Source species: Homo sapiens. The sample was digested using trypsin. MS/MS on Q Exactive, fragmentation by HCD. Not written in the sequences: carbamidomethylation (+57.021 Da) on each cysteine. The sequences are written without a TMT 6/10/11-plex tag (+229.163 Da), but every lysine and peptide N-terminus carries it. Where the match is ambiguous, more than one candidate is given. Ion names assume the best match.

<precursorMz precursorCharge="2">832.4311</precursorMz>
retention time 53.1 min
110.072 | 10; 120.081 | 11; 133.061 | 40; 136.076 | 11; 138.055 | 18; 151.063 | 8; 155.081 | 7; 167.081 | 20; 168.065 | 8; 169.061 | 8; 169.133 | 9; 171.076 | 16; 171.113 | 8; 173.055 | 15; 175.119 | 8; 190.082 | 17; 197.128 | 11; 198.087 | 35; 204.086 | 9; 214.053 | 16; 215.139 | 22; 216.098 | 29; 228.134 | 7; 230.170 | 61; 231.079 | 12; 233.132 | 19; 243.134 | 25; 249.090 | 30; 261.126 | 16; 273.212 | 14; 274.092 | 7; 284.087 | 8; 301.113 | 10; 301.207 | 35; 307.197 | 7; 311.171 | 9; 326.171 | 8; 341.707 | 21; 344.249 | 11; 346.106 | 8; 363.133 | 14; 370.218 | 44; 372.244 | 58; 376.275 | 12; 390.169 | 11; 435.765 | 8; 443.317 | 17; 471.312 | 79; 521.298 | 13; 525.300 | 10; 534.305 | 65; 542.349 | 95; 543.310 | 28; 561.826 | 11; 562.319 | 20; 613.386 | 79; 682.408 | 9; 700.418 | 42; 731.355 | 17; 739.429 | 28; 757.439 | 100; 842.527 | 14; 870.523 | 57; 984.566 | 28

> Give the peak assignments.
133.061 → y1
190.082 → y2
301.207 → b1
372.244 → b2
471.312 → b3
542.349 → b4
613.386 → b5
700.418 → b6
757.439 → b7
870.523 → b8
984.566 → b9
173.055 → y2-NH3
301.113 → y3-H2O
682.408 → b6-H2O
739.429 → b7-H2O
273.212 → a1
344.249 → a2
443.317 → a3
842.527 → a8
171.113 → internal AV
198.087 → internal NT-H2O
215.139 → internal LE-CO
216.098 → internal NT
228.134 → internal LN
231.079 → internal TM[+15.9949]-H2O
233.132 → internal M[+15.9949]L-CO
243.134 → internal LE
249.090 → internal TM[+15.9949]
261.126 → internal M[+15.9949]L
363.133 → internal NTM[+15.9949]
390.169 → internal M[+15.9949]LE
230.170 → whole tag

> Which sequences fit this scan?
AAVAASGLNTM[+15.9949]LEGN [0.99]

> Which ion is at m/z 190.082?
For m/z 190.082, the assignment is y2: the last 2 residues (GN), charge 1+.